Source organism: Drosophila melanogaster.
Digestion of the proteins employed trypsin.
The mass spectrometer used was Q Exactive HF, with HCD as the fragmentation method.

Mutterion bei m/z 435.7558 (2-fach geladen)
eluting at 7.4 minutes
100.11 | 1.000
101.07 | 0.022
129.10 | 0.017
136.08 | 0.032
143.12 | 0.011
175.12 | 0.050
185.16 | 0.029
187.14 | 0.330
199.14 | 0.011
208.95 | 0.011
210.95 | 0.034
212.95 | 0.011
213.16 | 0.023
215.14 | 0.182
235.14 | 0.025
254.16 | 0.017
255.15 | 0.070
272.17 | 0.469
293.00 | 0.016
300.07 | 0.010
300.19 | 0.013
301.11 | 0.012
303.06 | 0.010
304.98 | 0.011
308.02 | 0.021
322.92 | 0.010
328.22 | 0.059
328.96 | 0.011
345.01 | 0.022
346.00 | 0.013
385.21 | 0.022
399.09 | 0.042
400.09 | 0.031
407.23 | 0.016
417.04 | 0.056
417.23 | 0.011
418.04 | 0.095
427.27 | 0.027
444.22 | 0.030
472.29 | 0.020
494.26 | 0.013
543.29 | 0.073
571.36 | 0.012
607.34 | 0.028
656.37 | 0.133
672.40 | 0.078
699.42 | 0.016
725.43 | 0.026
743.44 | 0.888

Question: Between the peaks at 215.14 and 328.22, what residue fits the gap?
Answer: Observed difference: 113.08. Matching residue: leucine or isoleucine (L/I). Residue mass: 113.08.

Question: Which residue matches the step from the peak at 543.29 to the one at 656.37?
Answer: Taking the difference yields 113.08, in agreement with leucine or isoleucine (L/I), residue mass 113.08.

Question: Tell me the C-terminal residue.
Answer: R, that is, arginine.

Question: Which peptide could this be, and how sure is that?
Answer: TLLVGDPR
Confidence: confident

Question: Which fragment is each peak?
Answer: 175.12 = y1; 187.14 = a2; 215.14 = b2; 254.16 = y2-18; 255.15 = y2-17; 272.17 = y2; 328.22 = b3; 385.21 = internal LVGD; 444.22 = y4; 543.29 = y5; 656.37 = y6

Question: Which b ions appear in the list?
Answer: b2 and b3.

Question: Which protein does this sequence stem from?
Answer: Small ribosomal subunit protein uS9 (RpS16, Q9W237), residues 120 to 127.